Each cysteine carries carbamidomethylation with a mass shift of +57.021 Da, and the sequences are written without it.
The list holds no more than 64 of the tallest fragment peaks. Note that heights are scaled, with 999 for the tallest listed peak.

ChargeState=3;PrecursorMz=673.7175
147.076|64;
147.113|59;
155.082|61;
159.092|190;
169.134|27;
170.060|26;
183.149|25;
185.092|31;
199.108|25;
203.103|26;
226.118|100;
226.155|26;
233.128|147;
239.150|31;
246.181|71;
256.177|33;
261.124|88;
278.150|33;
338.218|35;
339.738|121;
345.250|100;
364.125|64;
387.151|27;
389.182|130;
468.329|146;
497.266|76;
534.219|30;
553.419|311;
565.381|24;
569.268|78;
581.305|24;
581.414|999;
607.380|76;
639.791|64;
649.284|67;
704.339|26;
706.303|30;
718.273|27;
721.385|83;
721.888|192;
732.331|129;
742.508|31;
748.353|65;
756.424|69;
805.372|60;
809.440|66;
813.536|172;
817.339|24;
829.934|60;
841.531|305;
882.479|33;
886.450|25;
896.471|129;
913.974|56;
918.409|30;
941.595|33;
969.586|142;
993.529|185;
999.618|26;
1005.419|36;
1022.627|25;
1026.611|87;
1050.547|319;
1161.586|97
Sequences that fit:
1. VRVLIPYQGPSSDYVVVK 99%
Chemical formula: C94H151N23O26 | Mass error: +5.2 ppm | Matched intensity: 70% | From protein: Sortilin-related receptor (Sorl1, O88307) | Taxon: Mus musculus | Residues whose order the peaks leave open: V1-R2, V3-L4, S12-D13, Y14-V15
Marked peaks: y1 147.11, GP internal 155.08, PS internal 185.09, b4-17(2+) 226.16, PY-28 internal 233.13, b2-17 239.15, y2 246.18, b2 256.18, PY internal 261.12, b3-17 338.22, b6(2+) 339.74, y3 345.25, PSSD internal 387.15, PYQ internal 389.18, b4 468.33, y9(2+) 497.27, a5 553.42, b5 581.41, y5 607.38, PSSDYV internal 649.28, y7 809.44, a7 813.54, b7 841.53, y16(2+) 882.48, y8 896.47, a8 941.60, b8 969.59, y9 993.53, b9 1026.61, y10 1050.55, y11-17 1161.59

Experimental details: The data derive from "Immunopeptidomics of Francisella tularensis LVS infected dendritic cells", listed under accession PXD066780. These are peptides measured without any protease digest. The mass spectrometer used for acquisition was Q Exactive.